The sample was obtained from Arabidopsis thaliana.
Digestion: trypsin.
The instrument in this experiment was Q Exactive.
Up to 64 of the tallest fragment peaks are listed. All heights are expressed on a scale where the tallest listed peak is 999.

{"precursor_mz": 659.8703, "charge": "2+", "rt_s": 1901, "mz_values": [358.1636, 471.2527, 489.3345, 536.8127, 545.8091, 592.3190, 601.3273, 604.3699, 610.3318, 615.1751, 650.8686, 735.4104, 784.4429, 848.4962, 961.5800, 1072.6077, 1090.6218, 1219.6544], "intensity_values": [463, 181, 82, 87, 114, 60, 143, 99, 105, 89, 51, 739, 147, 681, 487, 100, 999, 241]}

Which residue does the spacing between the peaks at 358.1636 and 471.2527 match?
The match is leucine or isoleucine (L/I): gap 113.0891, residue mass 113.0841.

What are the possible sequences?
1. VEELIMDTLKK (confident)

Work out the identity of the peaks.
489.3345  y4+
604.3699  y5+
735.4104  y6+
848.4962  y7+
961.5800  y8+
1090.6218  y9+
545.8091  y9++
1219.6544  y10+
610.3318  y10++
358.1636  b3+
471.2527  b4+
1072.6077  y9-H2O+
536.8127  y9-H2O++
601.3273  y10-H2O++
650.8686  precursor-H2O++

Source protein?
Presequence protease 1, chloroplastic/mitochondrial (PREP1, Q9LJL3), residues 461 to 471; it is shared, with other genes numbering 3.

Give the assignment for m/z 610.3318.
The ion observed at m/z 610.3318 is y10++. It represents the last 10 residues (EELIMDTLKK), charge 2+.

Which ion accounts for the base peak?
You are looking at y9+ at m/z 1090.6218, which corresponds to the last 9 residues (ELIMDTLKK), charge 1+.

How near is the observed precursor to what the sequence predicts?
m/z calculated: 659.8680. Resulting error: +3.5 ppm.